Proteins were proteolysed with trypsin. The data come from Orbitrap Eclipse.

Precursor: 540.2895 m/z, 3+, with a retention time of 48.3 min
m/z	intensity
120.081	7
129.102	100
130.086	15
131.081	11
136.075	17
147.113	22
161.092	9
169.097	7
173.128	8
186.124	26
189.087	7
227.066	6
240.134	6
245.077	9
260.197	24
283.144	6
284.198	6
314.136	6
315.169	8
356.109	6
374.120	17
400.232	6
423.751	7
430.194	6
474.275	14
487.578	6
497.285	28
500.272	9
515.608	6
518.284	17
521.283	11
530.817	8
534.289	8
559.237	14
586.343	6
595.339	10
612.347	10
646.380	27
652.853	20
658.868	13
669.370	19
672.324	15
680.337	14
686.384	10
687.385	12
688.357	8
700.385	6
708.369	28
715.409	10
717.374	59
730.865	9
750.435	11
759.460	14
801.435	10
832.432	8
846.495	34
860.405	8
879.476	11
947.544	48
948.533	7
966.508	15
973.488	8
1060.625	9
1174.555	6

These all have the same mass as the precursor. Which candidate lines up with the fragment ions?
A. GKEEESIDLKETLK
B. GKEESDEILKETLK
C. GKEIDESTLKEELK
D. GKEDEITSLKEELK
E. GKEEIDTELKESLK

Option D: GKEDEITSLKEELK. The counts of b and y ions that match are 9 for A, 7 for B, 15 for C, 22 for D and 12 for E.

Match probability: 0.99
Fragment assignments: 129.102 -> y1-18 | 130.086 -> y1-17 | 147.113 -> y1 | 161.092 -> TS-28 internal | 169.097 -> b2-17 | 186.124 -> b2 | 189.087 -> TS internal | 227.066 -> ED-18 internal | 245.077 -> ED internal | 260.197 -> y2 | 315.169 -> b3 | 356.109 -> EDE-18 internal | 374.120 -> EDE internal | 423.751 -> y7^2 | 430.194 -> b4 | 474.275 -> y8^2 | 500.272 -> y4-18 | 518.284 -> y4 | 521.283 -> y13^3 | 530.817 -> y9^2 | 534.289 -> prec-18^3 | 559.237 -> b5 | 595.339 -> y10^2 | 646.380 -> y5 | 652.853 -> y11^2 | 672.324 -> b6 | 680.337 -> b12^2 | 708.369 -> y12-18^2 | 717.374 -> y12^2 | 759.460 -> y6 | 846.495 -> y7 | 860.405 -> b8 | 947.544 -> y8 | 973.488 -> b9 | 1060.625 -> y9